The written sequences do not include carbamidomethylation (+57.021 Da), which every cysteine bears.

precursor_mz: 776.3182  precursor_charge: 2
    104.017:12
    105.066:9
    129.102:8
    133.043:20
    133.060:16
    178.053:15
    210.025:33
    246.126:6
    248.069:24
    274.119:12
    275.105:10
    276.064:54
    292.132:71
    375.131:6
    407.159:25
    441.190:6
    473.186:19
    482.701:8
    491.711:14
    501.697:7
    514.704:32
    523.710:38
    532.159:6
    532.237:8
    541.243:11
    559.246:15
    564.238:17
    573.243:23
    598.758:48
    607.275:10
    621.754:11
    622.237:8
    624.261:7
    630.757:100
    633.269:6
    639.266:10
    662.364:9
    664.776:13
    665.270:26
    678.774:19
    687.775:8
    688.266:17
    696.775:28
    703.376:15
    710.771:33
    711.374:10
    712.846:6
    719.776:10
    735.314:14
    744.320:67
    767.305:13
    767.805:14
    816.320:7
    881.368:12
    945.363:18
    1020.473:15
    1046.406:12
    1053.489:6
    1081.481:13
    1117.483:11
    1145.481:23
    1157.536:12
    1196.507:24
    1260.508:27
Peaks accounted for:
y2	292.132
y3	407.159
y5	607.275
y8	1020.473
y9	1157.536
b2	248.069
b4	532.159
b5	688.266
b6	816.320
b7	945.363
b7 2+	473.186
b8	1046.406
b8 2+	523.710
b9	1145.481
b9 2+	573.243
b10	1260.508
b10 2+	630.757
b11 2+	710.771
y2-H2O	274.119
b7-CH4SO	881.368
b8-H2O 2+	514.704
b9-CH4SO	1081.481
b9-H2O 2+	564.238
b10-CH4SO	1196.507
b10-H2O 2+	621.754
a9	1117.483
prec-CH4SO 2+	744.320
prec-NH3 2+	767.805
int DC	276.064
int VDC	375.131
immonium C(cam)	133.043
Candidate sequences: {"SCM(ox)HRQETVDCL": 0.99}
Modified residues: oxidation on M3 | Theoretical neutral mass: 1550.6276 Da | Matched intensity: 64% | Cleavages seen: 10 of 11 | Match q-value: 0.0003 | Taxon: Homo sapiens | Specificity: one end was not made by the enzyme | Order not shown by the fragments: S1-C2

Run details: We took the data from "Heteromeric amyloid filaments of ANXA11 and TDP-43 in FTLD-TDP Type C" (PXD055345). The sample comes from Homo sapiens. Sarkosyl-insoluble filaments were extracted from cortex of individuals with FTLD-TDP Type C and analysed by chymotryptic peptide mass spectrometry. The aim was to identify the proteins that make up the filaments, including ANXA11 together with TDP-43. Runs are STAGE-tip peptide fractions from two individuals. Recorded for this sample: material: prefrontal cortex, sarkosyl-insoluble filament extract; clinical group: FTLD-TDP type C; extract: sarkosyl-insoluble, chymotrypsin digest; fraction: 1. Enzyme: chymotrypsin. The spectra come from Q Exactive Plus, and fragmentation was by HCD.